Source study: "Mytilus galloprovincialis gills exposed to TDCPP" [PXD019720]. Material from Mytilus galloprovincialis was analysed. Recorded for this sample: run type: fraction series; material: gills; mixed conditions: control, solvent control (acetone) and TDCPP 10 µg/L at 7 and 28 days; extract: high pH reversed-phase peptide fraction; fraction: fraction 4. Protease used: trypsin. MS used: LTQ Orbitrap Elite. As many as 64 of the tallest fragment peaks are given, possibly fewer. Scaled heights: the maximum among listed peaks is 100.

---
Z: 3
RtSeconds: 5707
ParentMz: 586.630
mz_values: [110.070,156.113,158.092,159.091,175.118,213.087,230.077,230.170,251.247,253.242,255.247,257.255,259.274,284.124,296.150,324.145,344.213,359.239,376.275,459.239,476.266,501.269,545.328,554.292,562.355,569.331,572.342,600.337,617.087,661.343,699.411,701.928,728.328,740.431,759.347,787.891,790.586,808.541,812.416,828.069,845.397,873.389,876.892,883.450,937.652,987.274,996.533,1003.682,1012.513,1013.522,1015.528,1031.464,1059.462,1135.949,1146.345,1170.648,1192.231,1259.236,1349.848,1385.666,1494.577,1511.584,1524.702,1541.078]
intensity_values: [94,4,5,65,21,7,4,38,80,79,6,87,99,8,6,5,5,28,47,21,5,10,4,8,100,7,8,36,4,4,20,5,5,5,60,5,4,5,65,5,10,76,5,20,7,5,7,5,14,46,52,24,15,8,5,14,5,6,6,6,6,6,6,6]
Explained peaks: 562.355 y(2) | 110.070 imm. H | 873.389 b(6) | 159.091 imm. W | 759.347 b(5) | 376.275 y(1) | 230.170 intact tag | 459.239 b(2) | 699.411 y(3) | 1059.462 b(7) | 845.397 a(6) | 344.213 b(1) | 545.328 y(2)-NH3
Suggested sequence: [TMT6plex]-NDQGDNWHWK[TMT6plex]
Probability: 99%
PTMs: a TMT 6/10/11-plex tag on the N-terminus and a TMT 6/10/11-plex tag on K10
Elemental formula: C73[13C]8H114N20[15N]2O22
Share of listed intensity explained: 39%
Bond coverage: 7 of 9
Observed mass: 1756.868 Da
Order taken from the database: Q3-D5